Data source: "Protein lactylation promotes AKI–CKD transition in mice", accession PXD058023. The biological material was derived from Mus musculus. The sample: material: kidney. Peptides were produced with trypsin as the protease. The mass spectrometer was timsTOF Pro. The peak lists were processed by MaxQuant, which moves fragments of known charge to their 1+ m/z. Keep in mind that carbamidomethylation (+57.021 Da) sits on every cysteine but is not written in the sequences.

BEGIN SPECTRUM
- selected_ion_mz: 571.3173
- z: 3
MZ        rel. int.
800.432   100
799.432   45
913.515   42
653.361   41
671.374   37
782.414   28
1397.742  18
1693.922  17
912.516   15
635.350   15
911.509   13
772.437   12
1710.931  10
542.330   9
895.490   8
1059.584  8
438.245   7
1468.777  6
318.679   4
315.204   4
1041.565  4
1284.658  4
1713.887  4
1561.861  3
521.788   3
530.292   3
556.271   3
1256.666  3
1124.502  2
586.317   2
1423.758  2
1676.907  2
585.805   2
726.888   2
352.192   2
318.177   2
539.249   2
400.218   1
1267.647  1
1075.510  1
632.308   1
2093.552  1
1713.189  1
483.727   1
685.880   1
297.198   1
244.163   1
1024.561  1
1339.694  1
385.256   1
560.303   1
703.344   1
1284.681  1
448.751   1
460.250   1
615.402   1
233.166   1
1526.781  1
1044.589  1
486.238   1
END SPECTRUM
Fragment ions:
  244.163 y2
  315.204 y3
  542.330 y5
  671.374 y6
  799.432 y7
  400.218 y7^2
  912.516 y8
  1059.584 y9
  530.292 y9^2
  653.361 b5
  800.432 b6
  913.515 b7
  1041.565 b8
  585.805 b9^2
  1284.658 b10
  1397.742 b11
  1468.777 b12
  521.788 y9-NH3^2
  635.350 b5-H2O
  318.177 b5-H2O^2
  782.414 b6-H2O
  448.751 b7-NH3^2
  772.437 a6
  1256.666 a10
Rank 1: HTISK(hib)FLQENLAPK, probability 90%
Modifications: hydroxyisobutyrylation on K5; Elemental formula: C78H126N20O23; Mass error: -0.2 ppm; Share of listed intensity explained: 79%; Source protein: Isovaleryl-CoA dehydrogenase, mitochondrial (Ivd, Q9JHI5); Neutral mass: 1710.930 Da; Residues the ladder does not order: H1-K5, P13-K14